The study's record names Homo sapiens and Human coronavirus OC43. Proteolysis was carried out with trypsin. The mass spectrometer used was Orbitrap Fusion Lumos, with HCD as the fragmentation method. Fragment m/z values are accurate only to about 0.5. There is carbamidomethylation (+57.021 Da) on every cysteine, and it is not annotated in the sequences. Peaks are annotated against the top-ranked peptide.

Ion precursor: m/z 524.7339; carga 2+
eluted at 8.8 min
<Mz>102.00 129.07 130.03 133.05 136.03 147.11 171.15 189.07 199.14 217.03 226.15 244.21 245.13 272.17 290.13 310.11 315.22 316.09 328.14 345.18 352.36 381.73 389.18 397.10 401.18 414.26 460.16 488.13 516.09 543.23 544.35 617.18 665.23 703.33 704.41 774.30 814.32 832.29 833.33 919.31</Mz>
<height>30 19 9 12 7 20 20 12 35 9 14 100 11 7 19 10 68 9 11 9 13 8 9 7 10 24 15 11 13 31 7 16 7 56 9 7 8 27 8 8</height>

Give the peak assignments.
147.11 y1 | 244.21 y2 | 315.22 y3 | 414.26 y4 | 543.23 y5 | 272.17 y5²⁺ | 703.33 y6 | 352.36 y6²⁺ | 832.29 y7 | 919.31 y8 | 460.16 y8²⁺ | 217.03 b2 | 129.07 y1-H2O | 226.15 y2-H2O | 397.10 y4-NH3 | 814.32 y7-H2O | 199.14 b2-H2O | 328.14 b3-H2O | 488.13 b4-H2O | 617.18 b5-H2O | 102.00 a1 | 189.07 a2 | 544.35 y5 iso1 | 704.41 y6 iso1 | 833.33 y7 iso1

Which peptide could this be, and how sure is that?
ESECEVAPK
Confidence: 0.99
Lower-ranked matches: none